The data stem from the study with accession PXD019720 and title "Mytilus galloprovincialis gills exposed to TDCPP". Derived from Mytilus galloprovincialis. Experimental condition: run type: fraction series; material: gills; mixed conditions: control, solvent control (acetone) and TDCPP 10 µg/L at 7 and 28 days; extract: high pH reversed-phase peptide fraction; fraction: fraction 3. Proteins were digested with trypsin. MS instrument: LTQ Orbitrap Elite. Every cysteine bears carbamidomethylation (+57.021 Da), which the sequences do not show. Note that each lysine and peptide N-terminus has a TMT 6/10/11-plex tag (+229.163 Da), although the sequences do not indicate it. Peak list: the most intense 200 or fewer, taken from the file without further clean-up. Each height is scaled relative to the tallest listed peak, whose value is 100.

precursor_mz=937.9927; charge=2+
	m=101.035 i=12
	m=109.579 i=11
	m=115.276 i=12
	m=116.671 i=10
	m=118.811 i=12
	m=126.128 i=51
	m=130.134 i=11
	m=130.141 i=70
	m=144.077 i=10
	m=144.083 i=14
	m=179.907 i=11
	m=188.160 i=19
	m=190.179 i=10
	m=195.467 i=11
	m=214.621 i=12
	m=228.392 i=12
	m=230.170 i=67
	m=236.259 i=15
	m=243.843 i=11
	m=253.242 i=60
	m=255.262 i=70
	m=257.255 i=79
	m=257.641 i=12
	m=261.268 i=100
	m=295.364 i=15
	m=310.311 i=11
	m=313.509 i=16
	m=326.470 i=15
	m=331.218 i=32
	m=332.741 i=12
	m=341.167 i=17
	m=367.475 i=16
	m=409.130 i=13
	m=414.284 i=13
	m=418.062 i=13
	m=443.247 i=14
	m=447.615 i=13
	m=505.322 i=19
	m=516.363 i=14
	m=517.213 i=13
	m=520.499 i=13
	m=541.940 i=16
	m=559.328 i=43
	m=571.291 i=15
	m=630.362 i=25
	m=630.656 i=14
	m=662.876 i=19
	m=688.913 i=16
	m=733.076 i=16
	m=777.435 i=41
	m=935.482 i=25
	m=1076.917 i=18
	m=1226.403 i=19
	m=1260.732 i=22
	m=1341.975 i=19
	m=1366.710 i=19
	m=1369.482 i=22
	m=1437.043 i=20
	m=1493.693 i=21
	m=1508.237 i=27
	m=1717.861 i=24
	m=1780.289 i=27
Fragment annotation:
tag reporter: 126.128
tag reporter: 130.134
tag reporter: 130.141
cleaved tag: 230.170
b1: 331.218
y2: 505.322
b3: 559.328
b4: 630.362
b5: 777.435
y6: 935.482
Proposed sequence: TIDAFYTEAEEK, 90%
PTMs: only the fixed ones | Calculated mass: 1873.9715 Da | Intensity explained: 27% | Bond coverage: 6 of 11 | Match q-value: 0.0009 | From protein: long-chain-fatty-acid--CoA ligase (MGAL_10B048638, A0A8B6BSQ7) | Organism: Mytilus galloprovincialis | Order not shown by the fragments: I2-D3, T7-E10, E11-K12